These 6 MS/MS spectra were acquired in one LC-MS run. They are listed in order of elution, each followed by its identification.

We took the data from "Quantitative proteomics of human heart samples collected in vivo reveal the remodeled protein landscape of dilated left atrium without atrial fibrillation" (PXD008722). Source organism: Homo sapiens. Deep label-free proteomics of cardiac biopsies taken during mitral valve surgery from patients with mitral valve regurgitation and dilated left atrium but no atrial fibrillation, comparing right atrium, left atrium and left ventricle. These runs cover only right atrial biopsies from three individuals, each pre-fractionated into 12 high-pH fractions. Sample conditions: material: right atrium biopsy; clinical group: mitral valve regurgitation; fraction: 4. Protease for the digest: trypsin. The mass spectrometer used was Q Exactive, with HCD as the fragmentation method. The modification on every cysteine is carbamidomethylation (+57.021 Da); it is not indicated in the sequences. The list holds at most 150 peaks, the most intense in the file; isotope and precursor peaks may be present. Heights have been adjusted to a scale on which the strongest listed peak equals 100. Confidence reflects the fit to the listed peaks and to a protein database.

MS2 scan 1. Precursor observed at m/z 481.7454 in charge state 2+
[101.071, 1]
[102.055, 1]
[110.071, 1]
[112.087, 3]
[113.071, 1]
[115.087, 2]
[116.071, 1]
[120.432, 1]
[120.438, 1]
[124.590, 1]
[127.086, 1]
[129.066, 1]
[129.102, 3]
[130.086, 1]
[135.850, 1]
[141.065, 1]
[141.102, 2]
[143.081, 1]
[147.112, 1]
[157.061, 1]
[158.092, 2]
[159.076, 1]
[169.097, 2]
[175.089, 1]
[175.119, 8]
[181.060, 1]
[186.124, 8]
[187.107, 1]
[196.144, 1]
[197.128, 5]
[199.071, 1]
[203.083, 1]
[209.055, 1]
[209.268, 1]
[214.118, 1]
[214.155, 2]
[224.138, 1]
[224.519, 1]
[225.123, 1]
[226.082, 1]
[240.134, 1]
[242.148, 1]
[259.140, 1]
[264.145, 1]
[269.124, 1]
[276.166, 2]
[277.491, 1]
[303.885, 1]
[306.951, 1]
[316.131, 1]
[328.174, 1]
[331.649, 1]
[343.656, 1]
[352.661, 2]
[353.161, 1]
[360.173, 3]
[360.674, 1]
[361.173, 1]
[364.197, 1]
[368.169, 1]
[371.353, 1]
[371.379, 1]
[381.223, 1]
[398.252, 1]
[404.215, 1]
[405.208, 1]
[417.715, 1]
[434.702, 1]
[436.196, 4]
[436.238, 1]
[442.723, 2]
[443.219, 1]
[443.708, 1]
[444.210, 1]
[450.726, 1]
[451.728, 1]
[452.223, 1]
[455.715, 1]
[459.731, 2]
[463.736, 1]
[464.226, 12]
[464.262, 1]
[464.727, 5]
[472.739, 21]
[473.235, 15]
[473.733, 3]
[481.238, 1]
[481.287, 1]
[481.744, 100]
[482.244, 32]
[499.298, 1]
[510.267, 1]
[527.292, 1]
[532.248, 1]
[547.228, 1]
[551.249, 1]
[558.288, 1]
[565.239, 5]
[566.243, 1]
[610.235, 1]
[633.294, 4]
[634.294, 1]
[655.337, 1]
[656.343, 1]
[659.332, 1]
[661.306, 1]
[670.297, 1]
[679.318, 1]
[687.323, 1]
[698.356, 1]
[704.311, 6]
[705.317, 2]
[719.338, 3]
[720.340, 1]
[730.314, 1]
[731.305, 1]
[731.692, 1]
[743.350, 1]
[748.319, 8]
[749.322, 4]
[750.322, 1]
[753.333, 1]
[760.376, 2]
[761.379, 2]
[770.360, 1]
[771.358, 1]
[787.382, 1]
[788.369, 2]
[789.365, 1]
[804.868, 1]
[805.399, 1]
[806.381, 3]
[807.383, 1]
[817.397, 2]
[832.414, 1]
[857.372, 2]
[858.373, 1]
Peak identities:
- 175.119: y1
- 276.166: y2
- 436.196: y3
- 565.239: y4
- 417.715: y6++
- 242.148: b2
- 398.252: b3
- 527.292: b4
- 687.323: b5
- 788.369: b6
- 158.092: y1-NH3
- 259.140: y2-NH3
- 547.228: y4-H2O
- 704.311: y5-NH3
- 352.661: y5-NH3++
- 817.397: y6-NH3
- 224.138: b2-H2O
- 225.123: b2-NH3
- 381.223: b3-NH3
- 510.267: b4-NH3
- 670.297: b5-NH3
- 770.360: b6-H2O
- 101.071: a1
- 214.155: a2
- 499.298: a4
- 659.332: a5
- 760.376: a6
- 472.739: prec-H2O++
- 481.744: prec++
- 102.055: immonium E
- 112.087: immonium R-NH3
- 353.161: y5-NH3++ 13C
- 482.244: prec++ 13C
- 566.243: y4 13C
- 705.317: y5-NH3 13C
- 761.379: a6 13C
- 771.358: b6-H2O 13C
- 789.365: b6 13C
Likeliest peptide: QLRECTR
Probability: 99%
Runners-up: none
Matched intensity: 62%; From protein: Tumor necrosis factor receptor superfamily member 16 (NGFR, P08138)

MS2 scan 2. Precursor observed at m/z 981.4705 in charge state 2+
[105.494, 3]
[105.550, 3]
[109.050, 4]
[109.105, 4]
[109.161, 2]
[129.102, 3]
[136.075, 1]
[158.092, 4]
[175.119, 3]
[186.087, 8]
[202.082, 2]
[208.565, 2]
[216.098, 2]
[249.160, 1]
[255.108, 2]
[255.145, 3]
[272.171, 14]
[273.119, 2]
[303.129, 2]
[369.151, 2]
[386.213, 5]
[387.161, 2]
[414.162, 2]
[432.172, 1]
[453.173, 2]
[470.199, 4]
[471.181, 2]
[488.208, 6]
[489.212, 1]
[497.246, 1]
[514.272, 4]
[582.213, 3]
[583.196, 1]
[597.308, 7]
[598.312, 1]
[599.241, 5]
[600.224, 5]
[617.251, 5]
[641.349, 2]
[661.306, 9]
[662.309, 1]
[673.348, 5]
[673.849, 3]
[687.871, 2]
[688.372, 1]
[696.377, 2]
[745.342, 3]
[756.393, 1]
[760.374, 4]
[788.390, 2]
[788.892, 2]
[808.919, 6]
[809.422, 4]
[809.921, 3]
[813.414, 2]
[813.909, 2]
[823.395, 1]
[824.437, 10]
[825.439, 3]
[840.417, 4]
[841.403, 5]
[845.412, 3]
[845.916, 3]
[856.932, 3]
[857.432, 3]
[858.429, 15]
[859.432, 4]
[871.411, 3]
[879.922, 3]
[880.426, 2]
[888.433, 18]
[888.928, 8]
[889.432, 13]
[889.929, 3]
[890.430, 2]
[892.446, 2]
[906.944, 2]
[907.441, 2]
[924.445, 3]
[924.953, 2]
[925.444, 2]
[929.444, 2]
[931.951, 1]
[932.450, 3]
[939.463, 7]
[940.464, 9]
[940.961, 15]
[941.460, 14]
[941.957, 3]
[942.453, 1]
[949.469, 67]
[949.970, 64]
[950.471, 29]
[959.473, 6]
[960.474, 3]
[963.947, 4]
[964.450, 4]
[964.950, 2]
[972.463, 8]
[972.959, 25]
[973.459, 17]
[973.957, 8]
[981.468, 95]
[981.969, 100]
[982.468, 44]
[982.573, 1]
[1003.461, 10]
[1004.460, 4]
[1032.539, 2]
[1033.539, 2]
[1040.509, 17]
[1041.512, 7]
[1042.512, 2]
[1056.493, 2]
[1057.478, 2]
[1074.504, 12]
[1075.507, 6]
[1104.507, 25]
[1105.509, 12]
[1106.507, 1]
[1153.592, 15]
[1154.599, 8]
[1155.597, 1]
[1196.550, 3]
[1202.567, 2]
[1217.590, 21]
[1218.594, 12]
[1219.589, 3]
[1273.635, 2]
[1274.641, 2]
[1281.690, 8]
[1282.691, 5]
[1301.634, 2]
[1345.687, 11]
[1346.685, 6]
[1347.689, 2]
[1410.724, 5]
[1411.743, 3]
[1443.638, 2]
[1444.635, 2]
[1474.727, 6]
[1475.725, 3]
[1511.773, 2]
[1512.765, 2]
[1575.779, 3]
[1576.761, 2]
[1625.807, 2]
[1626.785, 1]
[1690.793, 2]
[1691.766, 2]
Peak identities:
- 175.119: y1
- 272.171: y2
- 386.213: y3
- 514.272: y4
- 661.306: y5
- 760.374: y6
- 888.433: y7
- 1003.461: y8
- 1104.507: y9
- 1217.590: y10
- 1345.687: y11
- 673.348: y11++
- 1474.727: y12
- 1575.779: y13
- 788.390: y13++
- 845.412: y14++
- 924.445: y16++
- 186.087: b2
- 273.119: b3
- 387.161: b4
- 488.208: b5
- 617.251: b6
- 745.342: b7
- 858.429: b8
- 959.473: b9
- 1074.504: b10
- 1202.567: b11
- 1301.634: b12
- 255.145: y2-NH3
- 497.246: y4-NH3
- 597.308: y5-CH4SO
- 696.377: y6-CH4SO
- 824.437: y7-CH4SO
- 871.411: y7-NH3
- 939.463: y8-CH4SO
- 1040.509: y9-CH4SO
- 1153.592: y10-CH4SO
- 1281.690: y11-CH4SO
- 641.349: y11-CH4SO++
- 1410.724: y12-CH4SO
- 1511.773: y13-CH4SO
- 756.393: y13-CH4SO++
- 813.414: y14-CH4SO++
- 879.922: y15-H2O++
- 892.446: y16-CH4SO++
- 255.108: b3-H2O
- 369.151: b4-H2O
- 470.199: b5-H2O
- 471.181: b5-NH3
- 599.241: b6-H2O
- 600.224: b6-NH3
- 840.417: b8-H2O
- 841.403: b8-NH3
- 1056.493: b10-H2O
- 1057.478: b10-NH3
- 158.092: a2
- 1273.635: a12
- 949.469: prec-CH4SO++
- 972.463: prec-H2O++
- 972.959: prec-NH3++
- 981.468: prec++
- 202.082: int SN
- 216.098: int NT
- 303.129: int SNT
- 432.172: int SNTE
- 489.212: int VM[Oxidation]QN
- 598.312: y5-CH4SO 13C
- 662.309: y5 13C
- 673.849: y11++ 13C
- 788.892: y13++ 13C
- 813.909: y14-CH4SO++ 13C
- 825.439: y7-CH4SO 13C
- 845.916: y14++ 13C
- 859.432: b8 13C
- 880.426: y15-H2O++ 13C
- 889.432: y7 13C
- 890.430: y7 13C2
- 924.953: y16++ 13C
- 949.970: prec-CH4SO++ 13C
- 950.471: prec-CH4SO++ 13C2
- 960.474: b9 13C
- 973.459: prec-NH3++ 13C
- 973.957: prec-NH3++ 13C2
- 981.969: prec++ 13C
- 982.468: prec++ 13C2
- 1004.460: y8 13C
- 1041.512: y9-CH4SO 13C
- 1042.512: y9-CH4SO 13C2
- 1075.507: b10 13C
- 1105.509: y9 13C
- 1106.507: y9 13C2
- 1154.599: y10-CH4SO 13C
- 1155.597: y10-CH4SO 13C2
- 1218.594: y10 13C
- 1219.589: y10 13C2
- 1274.641: a12 13C
- 1282.691: y11-CH4SO 13C
- 1346.685: y11 13C
- 1347.689: y11 13C2
- 1475.725: y12 13C
- 1512.765: y13-CH4SO 13C
Likeliest peptide: NASNTEKLTDQVM[Oxidation]QNPR
Probability: 99%
Runners-up: none
Matched intensity: 86%; From protein: Nucleosome assembly protein 1-like 4 (NAP1L4, Q99733)

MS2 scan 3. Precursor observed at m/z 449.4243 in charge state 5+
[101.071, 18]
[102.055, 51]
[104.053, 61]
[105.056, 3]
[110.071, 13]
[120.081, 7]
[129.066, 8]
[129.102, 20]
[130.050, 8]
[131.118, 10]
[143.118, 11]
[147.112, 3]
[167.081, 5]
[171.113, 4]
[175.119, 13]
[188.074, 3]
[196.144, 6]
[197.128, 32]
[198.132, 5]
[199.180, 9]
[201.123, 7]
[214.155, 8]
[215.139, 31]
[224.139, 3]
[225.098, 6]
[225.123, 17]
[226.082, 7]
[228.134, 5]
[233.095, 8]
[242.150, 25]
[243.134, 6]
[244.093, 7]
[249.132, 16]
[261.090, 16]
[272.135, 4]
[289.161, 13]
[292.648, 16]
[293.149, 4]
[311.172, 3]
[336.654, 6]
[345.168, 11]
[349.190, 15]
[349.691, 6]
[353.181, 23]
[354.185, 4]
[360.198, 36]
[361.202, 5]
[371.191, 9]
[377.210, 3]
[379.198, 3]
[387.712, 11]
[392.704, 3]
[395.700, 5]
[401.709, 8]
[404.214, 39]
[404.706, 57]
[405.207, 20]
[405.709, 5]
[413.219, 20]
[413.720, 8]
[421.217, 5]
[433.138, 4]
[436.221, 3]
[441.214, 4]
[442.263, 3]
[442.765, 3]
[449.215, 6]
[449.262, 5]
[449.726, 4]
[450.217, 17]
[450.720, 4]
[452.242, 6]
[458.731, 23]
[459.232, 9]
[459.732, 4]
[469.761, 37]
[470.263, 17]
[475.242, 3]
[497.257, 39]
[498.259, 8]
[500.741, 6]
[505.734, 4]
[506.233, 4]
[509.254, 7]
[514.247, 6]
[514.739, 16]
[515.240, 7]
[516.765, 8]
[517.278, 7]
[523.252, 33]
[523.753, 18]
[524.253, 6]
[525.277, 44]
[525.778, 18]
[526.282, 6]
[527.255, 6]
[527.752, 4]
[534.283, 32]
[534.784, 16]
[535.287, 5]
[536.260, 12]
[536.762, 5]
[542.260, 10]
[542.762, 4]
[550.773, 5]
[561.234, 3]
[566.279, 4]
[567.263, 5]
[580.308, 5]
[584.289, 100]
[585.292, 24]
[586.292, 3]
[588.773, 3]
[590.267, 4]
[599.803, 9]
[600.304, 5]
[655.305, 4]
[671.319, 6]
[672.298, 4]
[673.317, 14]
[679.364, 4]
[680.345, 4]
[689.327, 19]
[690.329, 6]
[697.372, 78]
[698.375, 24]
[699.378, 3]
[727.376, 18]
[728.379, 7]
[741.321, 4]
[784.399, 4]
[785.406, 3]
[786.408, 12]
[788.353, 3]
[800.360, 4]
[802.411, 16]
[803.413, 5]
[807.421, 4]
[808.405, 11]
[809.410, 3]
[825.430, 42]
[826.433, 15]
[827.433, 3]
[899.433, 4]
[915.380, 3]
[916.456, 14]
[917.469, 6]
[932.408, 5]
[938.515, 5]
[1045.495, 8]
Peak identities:
- 175.119: y1
- 289.161: y2
- 360.198: y3
- 497.257: y4
- 249.132: y4++
- 584.289: y5
- 292.648: y5++
- 697.372: y6
- 349.190: y6++
- 825.430: y7
- 413.219: y7++
- 938.515: y8
- 469.761: y8++
- 534.283: y9++
- 599.803: y10++
- 129.102: b2++
- 517.278: b4
- 689.327: b6
- 345.168: b6++
- 802.411: b7
- 401.709: b7++
- 916.456: b8
- 458.731: b8++
- 1045.495: b9
- 523.252: b9++
- 588.773: b10++
- 272.135: y2-NH3
- 566.279: y5-H2O
- 567.263: y5-NH3
- 679.364: y6-H2O
- 680.345: y6-NH3
- 807.421: y7-H2O
- 808.405: y7-NH3
- 404.214: y7-H2O++
- 404.706: y7-NH3++
- 525.277: y9-H2O++
- 671.319: b6-H2O
- 672.298: b6-NH3
- 336.654: b6-NH3++
- 784.399: b7-H2O
- 392.704: b7-H2O++
- 899.433: b8-NH3
- 514.247: b9-H2O++
- 514.739: b9-NH3++
- 201.123: int LS
- 214.155: int IQ-CO
- 215.139: int EI-CO
- 225.098: int SH
- 225.123: int EI-H2O
- 226.082: int NE-H2O
- 228.134: int LN
- 233.095: int ME-CO
- 242.150: int IQ
- 243.134: int EI
- 244.093: int NE
- 261.090: int ME
- 353.181: int EIQ-H2O
- 371.191: int EIQ
- 433.138: int MEGD
- 442.263: int IQLS
- 101.071: immonium Q
- 102.055: immonium E
- 104.053: immonium M
- 110.071: immonium H
- 105.056: immonium M 13C
- 293.149: y5++ 13C
- 349.691: y6++ 13C
- 354.185: int EIQ-H2O 13C
- 361.202: y3 13C
- 405.207: y7-NH3++ 13C
- 405.709: y7-NH3++ 13C2
- 413.720: y7++ 13C
- 459.232: b8++ 13C
- 459.732: b8++ 13C2
- 470.263: y8++ 13C
- 498.259: y4 13C
- 515.240: b9-NH3++ 13C
- 523.753: b9++ 13C
- 524.253: b9++ 13C2
- 525.778: y9-H2O++ 13C
- 526.282: y9-H2O++ 13C2
- 534.784: y9++ 13C
- 535.287: y9++ 13C2
- 585.292: y5 13C
- 586.292: y5 13C2
- 600.304: y10++ 13C
- 690.329: b6 13C
- 698.375: y6 13C
- 699.378: y6 13C2
- 785.406: b7-H2O 13C
- 803.413: b7 13C
- 809.410: y7-NH3 13C
- 826.433: y7 13C
- 827.433: y7 13C2
Likeliest peptide: KKMEGDLNEMEIQLSHANR
Probability: 99%
Runners-up: none
Matched intensity: 80%

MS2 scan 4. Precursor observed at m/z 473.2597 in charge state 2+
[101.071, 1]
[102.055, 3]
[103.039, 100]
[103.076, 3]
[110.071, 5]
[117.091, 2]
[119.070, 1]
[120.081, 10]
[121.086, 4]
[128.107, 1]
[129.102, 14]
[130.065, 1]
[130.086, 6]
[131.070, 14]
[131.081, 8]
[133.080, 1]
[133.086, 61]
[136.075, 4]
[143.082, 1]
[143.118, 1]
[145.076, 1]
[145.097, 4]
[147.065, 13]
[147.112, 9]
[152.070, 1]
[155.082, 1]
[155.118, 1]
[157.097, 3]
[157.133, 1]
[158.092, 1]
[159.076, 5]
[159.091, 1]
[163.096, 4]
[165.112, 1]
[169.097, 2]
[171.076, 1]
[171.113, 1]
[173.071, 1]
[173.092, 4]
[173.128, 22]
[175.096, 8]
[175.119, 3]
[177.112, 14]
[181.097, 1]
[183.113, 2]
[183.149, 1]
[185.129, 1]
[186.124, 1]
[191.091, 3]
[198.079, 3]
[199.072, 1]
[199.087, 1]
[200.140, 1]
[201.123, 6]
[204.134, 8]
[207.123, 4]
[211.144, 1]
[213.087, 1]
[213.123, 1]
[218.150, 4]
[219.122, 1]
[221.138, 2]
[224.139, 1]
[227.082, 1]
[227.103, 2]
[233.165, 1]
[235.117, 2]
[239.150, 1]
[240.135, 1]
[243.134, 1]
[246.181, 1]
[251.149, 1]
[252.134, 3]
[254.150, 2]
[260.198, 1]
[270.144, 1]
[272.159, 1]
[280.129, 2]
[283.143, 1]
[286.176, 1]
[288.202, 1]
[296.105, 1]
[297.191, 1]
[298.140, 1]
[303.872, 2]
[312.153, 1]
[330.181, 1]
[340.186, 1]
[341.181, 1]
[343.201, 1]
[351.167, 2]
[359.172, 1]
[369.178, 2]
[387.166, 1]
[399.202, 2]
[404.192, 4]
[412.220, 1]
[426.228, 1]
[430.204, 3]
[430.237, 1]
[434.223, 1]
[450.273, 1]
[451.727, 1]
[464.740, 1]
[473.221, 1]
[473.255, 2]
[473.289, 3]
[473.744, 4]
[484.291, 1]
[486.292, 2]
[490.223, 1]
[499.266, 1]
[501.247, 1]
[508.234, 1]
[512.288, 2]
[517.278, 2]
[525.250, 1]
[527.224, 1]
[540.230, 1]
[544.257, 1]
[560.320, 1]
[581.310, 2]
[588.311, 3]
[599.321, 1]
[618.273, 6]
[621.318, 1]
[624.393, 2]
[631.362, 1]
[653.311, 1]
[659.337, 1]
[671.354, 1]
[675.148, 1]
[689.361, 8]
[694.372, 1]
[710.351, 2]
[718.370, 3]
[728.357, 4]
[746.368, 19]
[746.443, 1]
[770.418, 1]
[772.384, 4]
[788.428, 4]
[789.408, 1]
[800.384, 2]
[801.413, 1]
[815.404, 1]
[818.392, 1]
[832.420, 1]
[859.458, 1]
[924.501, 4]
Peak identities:
- 175.119: y1
- 430.237: y4
- 517.278: y5
- 588.311: y6
- 659.337: y7
- 330.181: y7++
- 746.368: y8
- 200.140: b2
- 158.092: y1-NH3
- 499.266: y5-H2O
- 728.357: y8-H2O
- 800.384: y9-NH3
- 183.113: b2-NH3
- 270.144: b3-NH3
- 341.181: b4-NH3
- 412.220: b5-NH3
- 464.740: prec-NH3++
Likeliest peptide: KASAASASPR
Probability: 85%
Runners-up: none
Matched intensity: 8%; From protein: Golgi-associated RAB2 interactor protein 5B (GARIN5B, Q8N5Q1)

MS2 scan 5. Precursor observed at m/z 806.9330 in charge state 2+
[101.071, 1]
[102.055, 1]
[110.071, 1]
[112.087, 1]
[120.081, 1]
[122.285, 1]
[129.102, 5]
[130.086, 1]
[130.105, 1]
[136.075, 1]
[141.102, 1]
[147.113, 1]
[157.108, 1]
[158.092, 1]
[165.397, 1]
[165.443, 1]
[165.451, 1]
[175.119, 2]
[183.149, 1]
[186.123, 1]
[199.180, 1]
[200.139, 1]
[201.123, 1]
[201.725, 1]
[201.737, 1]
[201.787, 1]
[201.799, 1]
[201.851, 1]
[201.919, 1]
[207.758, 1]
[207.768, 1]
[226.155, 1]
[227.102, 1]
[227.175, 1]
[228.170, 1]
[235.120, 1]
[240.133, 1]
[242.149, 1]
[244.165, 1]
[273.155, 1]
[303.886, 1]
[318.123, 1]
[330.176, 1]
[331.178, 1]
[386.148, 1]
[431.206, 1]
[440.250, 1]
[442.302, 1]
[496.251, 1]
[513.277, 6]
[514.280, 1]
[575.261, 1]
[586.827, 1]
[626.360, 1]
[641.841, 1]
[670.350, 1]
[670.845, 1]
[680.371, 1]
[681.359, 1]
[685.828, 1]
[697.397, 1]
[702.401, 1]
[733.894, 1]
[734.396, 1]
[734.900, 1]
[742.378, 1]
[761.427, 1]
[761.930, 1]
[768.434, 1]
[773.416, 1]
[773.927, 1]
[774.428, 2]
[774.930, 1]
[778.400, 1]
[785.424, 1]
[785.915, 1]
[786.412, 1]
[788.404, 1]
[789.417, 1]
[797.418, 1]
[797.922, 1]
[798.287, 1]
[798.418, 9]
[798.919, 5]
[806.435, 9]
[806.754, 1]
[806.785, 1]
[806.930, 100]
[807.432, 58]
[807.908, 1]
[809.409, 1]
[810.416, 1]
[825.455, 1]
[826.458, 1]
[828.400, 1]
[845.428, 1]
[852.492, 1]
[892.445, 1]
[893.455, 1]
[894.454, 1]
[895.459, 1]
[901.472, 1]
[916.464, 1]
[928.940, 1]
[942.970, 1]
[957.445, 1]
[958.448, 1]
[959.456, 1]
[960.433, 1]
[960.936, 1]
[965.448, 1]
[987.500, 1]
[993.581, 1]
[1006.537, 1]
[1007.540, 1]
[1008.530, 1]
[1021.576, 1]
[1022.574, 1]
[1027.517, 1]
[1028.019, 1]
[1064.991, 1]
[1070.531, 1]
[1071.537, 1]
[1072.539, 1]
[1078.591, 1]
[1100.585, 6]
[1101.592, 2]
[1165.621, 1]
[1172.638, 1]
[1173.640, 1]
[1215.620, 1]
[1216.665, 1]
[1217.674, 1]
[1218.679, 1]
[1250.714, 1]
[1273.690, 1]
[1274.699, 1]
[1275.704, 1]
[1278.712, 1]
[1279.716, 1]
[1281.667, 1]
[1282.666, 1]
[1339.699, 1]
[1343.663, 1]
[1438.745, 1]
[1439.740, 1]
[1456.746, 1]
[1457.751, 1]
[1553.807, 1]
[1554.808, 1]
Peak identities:
- 175.119: y1
- 788.404: y7
- 845.428: y8
- 916.464: y9
- 987.500: y10
- 1100.585: y11
- 1215.620: y12
- 1343.663: y13
- 1456.746: y14
- 513.277: b4
- 626.360: b5
- 697.397: b6
- 768.434: b7
- 825.455: b8
- 1021.576: b10
- 1078.591: b11
- 1165.621: b12
- 1278.712: b13
- 1438.745: b14
- 157.108: y1-H2O
- 158.092: y1-NH3
- 318.123: y2-NH3
- 431.206: y3-NH3
- 575.261: y5-NH3
- 828.400: y8-NH3
- 496.251: b4-NH3
- 680.371: b6-NH3
- 993.581: a10
- 1250.714: a13
- 797.922: prec-H2O++
- 798.418: prec-NH3++
- 806.930: prec++
- 201.123: int SL
- 242.149: int LQ
- 101.071: immonium Q
- 112.087: immonium R-NH3
- 514.280: b4 13C
- 798.919: prec-NH3++ 13C
- 807.432: prec++ 13C
- 826.458: b8 13C
- 1022.574: b10 13C
- 1101.592: y11 13C
- 1279.716: b13 13C
- 1439.740: b14 13C
- 1457.751: y14 13C
Likeliest peptide: RLQDLAAGPVGSLCR
Probability: 99%
Runners-up: none
Matched intensity: 80%; From protein: Protein NCBP2AS2 (NCBP2AS2, Q69YL0)

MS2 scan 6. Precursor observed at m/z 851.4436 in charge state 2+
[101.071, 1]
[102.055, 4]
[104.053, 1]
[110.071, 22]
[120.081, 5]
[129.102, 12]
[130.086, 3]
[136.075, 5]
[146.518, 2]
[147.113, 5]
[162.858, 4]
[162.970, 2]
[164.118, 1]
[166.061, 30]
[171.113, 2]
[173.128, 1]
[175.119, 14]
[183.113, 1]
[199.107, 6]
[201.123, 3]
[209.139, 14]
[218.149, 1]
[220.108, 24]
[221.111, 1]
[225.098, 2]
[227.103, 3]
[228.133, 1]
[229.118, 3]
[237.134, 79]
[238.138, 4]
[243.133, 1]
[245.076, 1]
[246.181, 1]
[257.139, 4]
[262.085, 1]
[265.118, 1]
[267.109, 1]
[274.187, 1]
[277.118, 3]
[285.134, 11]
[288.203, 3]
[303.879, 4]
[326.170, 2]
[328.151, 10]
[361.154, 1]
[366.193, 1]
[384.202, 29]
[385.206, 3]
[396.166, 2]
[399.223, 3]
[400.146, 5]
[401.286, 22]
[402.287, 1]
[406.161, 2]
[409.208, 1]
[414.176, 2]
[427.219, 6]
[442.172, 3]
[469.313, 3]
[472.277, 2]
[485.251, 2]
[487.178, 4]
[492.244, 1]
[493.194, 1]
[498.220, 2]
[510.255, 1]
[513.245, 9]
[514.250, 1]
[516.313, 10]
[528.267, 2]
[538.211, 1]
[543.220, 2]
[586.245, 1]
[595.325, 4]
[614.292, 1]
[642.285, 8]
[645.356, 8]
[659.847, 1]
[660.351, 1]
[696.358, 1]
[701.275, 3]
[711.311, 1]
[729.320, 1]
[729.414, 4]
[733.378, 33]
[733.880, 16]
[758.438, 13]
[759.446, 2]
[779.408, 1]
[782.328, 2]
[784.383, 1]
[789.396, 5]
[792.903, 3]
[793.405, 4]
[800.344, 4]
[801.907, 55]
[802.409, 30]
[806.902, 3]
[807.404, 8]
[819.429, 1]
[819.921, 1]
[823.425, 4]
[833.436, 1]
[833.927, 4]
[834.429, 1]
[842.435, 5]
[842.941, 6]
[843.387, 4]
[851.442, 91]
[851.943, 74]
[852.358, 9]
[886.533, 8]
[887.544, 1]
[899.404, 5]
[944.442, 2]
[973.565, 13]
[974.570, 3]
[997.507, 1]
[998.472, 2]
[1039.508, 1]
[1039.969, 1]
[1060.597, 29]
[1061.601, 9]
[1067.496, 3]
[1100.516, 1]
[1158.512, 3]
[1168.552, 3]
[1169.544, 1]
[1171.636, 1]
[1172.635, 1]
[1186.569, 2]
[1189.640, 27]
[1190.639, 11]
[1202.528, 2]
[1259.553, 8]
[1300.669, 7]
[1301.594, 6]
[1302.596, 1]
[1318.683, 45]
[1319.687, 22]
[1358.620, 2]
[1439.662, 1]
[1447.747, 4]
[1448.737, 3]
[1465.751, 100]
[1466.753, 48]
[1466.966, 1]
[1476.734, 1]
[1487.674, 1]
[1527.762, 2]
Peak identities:
- 175.119: y1
- 288.203: y2
- 401.286: y3
- 516.313: y4
- 645.356: y5
- 758.438: y6
- 886.533: y7
- 973.565: y8
- 1060.597: y9
- 1189.640: y10
- 595.325: y10++
- 1318.683: y11
- 659.847: y11++
- 1465.751: y12
- 733.378: y12++
- 801.907: y13++
- 237.134: b2
- 384.202: b3
- 513.245: b4
- 642.285: b5
- 729.320: b6
- 944.442: b8
- 1186.569: b10
- 1301.594: b11
- 1527.762: b13
- 1171.636: y10-H2O
- 1300.669: y11-H2O
- 1447.747: y12-H2O
- 792.903: y13-H2O++
- 366.193: b3-H2O
- 711.311: b6-H2O
- 1168.552: b10-H2O
- 209.139: a2
- 485.251: a4
- 614.292: a5
- 842.435: prec-H2O++
- 851.442: prec++
- 201.123: int DL-CO
- 229.118: int DL
- 243.133: int LE
- 245.076: int ED
- 257.139: int HF-CO
- 277.118: int FE
- 285.134: int HF
- 396.166: int HFE-H2O
- 406.161: int FEE
- 414.176: int HFE
- 493.194: int FEES
- 543.220: int HFEE
- 102.055: immonium E
- 110.071: immonium H
- 120.081: immonium F
- 238.138: b2 13C
- 385.206: b3 13C
- 402.287: y3 13C
- 514.250: b4 13C
- 660.351: y11++ 13C
- 733.880: y12++ 13C
- 759.446: y6 13C
- 793.405: y13-H2O++ 13C
- 802.409: y13++ 13C
- 842.941: prec-H2O++ 13C
- 851.943: prec++ 13C
- 887.544: y7 13C
- 974.570: y8 13C
- 1061.601: y9 13C
- 1172.635: y10-H2O 13C
- 1190.639: y10 13C
- 1302.596: b11 13C
- 1319.687: y11 13C
- 1466.753: y12 13C
Likeliest peptide: VHFEESSKLEDLLR
Probability: 99%
Runners-up: none
Matched intensity: 79%; From protein: X-ray repair cross-complementing protein 6 (XRCC6, P12956)